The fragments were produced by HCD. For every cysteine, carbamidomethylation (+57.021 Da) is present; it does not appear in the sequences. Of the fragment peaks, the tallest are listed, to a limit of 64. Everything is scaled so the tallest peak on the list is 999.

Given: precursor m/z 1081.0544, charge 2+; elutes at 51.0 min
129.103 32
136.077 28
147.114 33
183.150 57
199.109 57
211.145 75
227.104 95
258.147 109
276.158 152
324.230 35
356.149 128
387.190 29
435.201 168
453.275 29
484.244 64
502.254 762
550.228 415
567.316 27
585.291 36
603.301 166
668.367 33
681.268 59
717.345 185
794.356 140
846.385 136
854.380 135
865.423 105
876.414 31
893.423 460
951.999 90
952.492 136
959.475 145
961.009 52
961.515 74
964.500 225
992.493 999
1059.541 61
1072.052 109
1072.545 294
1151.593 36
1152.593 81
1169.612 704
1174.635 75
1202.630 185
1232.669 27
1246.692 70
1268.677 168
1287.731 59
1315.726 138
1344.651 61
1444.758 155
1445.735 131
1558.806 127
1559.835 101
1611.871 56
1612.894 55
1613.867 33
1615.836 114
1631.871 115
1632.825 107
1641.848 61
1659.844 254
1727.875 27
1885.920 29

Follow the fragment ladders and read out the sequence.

Precursor at m/z 1081.0544 and 2+, hence neutral mass 2160.094 Da.

The y ladder begins at 19.018 (water plus a proton) and is read from the C-terminus:
y1 147.114: +128.096 = K
y2 276.158: +129.044 = E
y4 502.254: +226.096 = a mass that would fit E + P
y5 603.301: +101.047 = T
y6 717.345: +114.044 = N
y7 846.385: +129.040 = E
y8 959.475: +113.090 = L/I
y9 1072.545: +113.070 = L/I
y10 1169.612: +97.067 = P
y11 1268.677: +99.065 = V
y 1611.871: +343.194 = an unresolved gap
From the last y ion to the whole peptide (MH+): 549.23 = an unresolved gap

b ladder from the N-terminus, baseline proton = 1.007:
b 435.201: +434.194 = an unresolved gap
b 550.228: +115.027 = D
b 681.268: +131.040 = M
b 794.356: +113.088 = L/I
b 893.423: +99.067 = V
b 992.493: +99.070 = V
b 1202.630: +210.137 = a mass that would fit L/I + P
b 1315.726: +113.096 = L/I
b 1444.758: +129.032 = E
b 1558.806: +114.048 = N
b 1659.844: +101.038 = T

Together the steps give [434.194 Da]DMLVVPLLENT[226.096 Da]EK, with each open stretch written as its mass. L = Leu or Ile.

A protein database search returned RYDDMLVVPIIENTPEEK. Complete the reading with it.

RYD weighs 434.191, for the gap of 434.194.
PE weighs 226.095, for the gap of 226.096.
Its calculated mass is 2160.077 Da, and the precursor gives 2160.094.

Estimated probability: 0.99
Fragment assignments:
y(1)	147.114
y(2)	276.158
y(4)	502.254
y(5)	603.301
y(6)	717.345
y(7)	846.385
y(8)	959.475
y(9)	1072.545
y(10)	1169.612
y(11)	1268.677
y(14)	1611.871
b(3)	435.201
b(4)	550.228
b(5)	681.268
b(6)	794.356
b(7)	893.423
b(8)	992.493
b(10)	1202.630
b(11)	1315.726
b(12)	1444.758
b(13)	1558.806
b(14)	1659.844
y(1)-H2O	129.103
y(2)-H2O	258.147
y(3)-H2O	387.190
y(4)-H2O	484.244
y(5)-H2O	585.291
y(10)-H2O	1151.593
y(10)-NH3	1152.593
b(14)-H2O	1641.848
a(7)	865.423
a(8)	964.500
a(10)	1174.635
parent-H2O^2+	1072.052
internal PI-CO	183.150
internal TP	199.109
internal PI	211.145
internal PE	227.104
internal PII	324.230
internal PEE	356.149
internal PIIE	453.275
internal PIIEN	567.316
internal PIIENT	668.367
Y immonium	136.077